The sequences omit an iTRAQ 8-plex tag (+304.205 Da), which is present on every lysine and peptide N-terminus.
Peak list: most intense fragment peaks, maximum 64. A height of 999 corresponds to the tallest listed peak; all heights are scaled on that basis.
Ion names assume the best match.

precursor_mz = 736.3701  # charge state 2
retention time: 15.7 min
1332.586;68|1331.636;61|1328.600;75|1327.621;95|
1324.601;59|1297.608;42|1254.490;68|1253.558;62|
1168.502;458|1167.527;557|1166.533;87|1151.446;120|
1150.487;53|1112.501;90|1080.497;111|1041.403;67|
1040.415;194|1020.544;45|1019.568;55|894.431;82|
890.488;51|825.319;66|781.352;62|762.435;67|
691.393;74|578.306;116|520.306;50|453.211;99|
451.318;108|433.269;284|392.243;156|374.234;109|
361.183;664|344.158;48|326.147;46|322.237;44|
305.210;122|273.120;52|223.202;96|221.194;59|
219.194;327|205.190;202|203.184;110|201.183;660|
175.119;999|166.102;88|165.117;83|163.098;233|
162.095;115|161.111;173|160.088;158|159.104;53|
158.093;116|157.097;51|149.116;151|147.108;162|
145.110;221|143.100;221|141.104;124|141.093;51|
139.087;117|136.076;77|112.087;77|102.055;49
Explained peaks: 175.119 is y1 | 453.211 is y3 | 781.352 is y6 | 894.431 is y7 | 1080.497 is y9 | 392.243 is b1 | 578.306 is b3 | 691.393 is b4 | 762.435 is b5 | 890.488 is b6 | 1297.608 is b9 | 158.093 is y1-NH3 | 273.120 is y2-NH3 | 102.055 is E immonium | 112.087 is R-NH3 immonium | 136.076 is Y immonium | 305.210 is whole tag
Peptide candidates:
* SGELAQEYDR | secure, 99%
Calculated monoisotopic mass: 1470.7257 Da | Error: -0.1 ppm | Stretches of unproven order: G2-E3, Y8-D9

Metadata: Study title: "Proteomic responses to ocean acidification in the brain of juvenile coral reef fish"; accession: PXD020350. The biological material was derived from Acanthochromis polyacanthus. The sample: material: whole brain; time: juvenile, 5 weeks old; extract: protein, tryptic peptides, SCX fractionated; mixed channels: control and elevated CO2 (short-term, long-term, inter-generational) for sensitive and tolerant parental phenotypes. The digest was prepared with trypsin. Measured on Q Exactive HF.